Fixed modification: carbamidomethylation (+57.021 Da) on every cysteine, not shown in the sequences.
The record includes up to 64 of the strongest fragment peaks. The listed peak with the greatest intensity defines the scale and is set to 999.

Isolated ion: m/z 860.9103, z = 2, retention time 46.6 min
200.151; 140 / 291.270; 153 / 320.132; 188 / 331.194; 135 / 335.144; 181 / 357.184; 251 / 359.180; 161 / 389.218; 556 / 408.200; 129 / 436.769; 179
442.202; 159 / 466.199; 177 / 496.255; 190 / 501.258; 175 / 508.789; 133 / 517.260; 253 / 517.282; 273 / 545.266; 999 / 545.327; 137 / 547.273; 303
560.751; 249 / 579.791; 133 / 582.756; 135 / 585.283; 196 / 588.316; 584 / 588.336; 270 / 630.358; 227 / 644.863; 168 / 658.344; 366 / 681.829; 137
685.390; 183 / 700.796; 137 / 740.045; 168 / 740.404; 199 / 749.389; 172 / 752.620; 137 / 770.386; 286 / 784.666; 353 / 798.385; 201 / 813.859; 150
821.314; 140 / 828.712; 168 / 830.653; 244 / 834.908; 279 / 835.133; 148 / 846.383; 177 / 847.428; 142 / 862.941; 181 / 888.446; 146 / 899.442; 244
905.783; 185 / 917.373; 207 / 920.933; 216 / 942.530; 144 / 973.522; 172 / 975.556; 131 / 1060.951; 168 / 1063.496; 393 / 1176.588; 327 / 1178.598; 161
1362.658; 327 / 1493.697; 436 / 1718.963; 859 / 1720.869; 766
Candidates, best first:
* NLMWISECVAQNQK - firm, 99%
Mods: only the fixed ones
Molecular formula: C73H117N21O23S2
Monoisotopic mass: 1719.8073 Da
Error: -0.7 ppm
Backbone bonds with an ion: 8 of 13
Ion assignments: {"b3": 359.180, "y3": 389.218, "a4": 517.260, "y4": 517.282, "b4": 545.266, "y10-H2O 2+": 579.791, "y5": 588.316, "b5": 658.344, "y11 2+": 681.829, "y7": 847.428, "y9": 1063.496, "y10": 1176.588, "y11": 1362.658, "y12": 1493.697}

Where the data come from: The sample derives from Arabidopsis thaliana. Recorded for this sample: material: seedlings; time: 10 days; extract: anti-GFP immunoprecipitation. Digestion enzyme: trypsin. Which instrument and fragmentation? timsTOF Pro and CID.